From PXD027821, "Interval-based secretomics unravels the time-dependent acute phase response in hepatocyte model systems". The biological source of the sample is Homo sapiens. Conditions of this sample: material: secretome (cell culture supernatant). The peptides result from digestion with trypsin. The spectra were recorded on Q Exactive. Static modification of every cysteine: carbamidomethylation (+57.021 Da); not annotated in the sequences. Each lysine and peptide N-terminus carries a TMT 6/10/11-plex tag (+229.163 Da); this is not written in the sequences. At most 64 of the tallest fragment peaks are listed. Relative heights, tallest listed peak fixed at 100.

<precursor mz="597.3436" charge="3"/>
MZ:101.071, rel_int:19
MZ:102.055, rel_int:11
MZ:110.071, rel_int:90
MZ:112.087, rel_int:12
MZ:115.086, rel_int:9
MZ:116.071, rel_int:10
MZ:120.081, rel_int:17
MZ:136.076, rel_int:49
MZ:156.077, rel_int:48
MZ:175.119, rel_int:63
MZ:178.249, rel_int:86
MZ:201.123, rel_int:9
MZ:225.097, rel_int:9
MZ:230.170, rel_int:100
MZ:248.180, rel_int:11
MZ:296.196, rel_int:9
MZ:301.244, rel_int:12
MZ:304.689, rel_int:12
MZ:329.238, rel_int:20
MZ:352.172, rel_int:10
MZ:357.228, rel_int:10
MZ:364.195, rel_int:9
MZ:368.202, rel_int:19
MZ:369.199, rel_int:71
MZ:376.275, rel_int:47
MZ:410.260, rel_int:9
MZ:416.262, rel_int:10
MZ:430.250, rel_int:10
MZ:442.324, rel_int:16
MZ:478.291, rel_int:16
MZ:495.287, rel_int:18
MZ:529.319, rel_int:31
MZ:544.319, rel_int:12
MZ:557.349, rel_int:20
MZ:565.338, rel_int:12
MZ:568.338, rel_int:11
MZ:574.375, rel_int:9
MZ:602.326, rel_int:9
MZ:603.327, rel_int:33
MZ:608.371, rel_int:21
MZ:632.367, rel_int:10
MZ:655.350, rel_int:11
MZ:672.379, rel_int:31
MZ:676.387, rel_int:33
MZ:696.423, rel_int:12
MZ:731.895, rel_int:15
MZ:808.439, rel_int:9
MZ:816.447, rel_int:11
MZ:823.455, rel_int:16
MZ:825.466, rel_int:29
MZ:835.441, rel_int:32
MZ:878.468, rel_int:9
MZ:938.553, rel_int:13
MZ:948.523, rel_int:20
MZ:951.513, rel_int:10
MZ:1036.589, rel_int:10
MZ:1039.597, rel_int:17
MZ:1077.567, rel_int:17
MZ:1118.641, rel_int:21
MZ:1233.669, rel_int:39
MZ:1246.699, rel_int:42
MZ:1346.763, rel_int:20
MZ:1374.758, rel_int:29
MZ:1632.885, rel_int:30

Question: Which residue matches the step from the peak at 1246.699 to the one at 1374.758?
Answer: The gap comes to 128.059. The residue that fits is glutamine (Q), residue mass 128.059.

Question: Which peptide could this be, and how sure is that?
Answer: VIDRELYQQLQR
Confidence: 99%

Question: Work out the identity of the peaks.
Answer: y1 (175.12), y3 (416.26), y4 (544.32), y5 (672.38), y6 (835.44), y7 (948.52), y8 (1077.57), y9 (1233.67), b1 (329.24), b2 (442.32), b3 (557.35), b4^2 (357.23), b6^2 (478.29), b7 (1118.64), b8 (1246.70), b9 (1374.76), y5-NH3 (655.35), b4-NH3 (696.42), b5-NH3 (825.47), b6-NH3 (938.55), a1 (301.24), a9 (1346.76), Imm-Q (101.07), Imm-E (102.06), Imm-R-NH3 (112.09), Imm-Y (136.08), cleaved tag (230.17)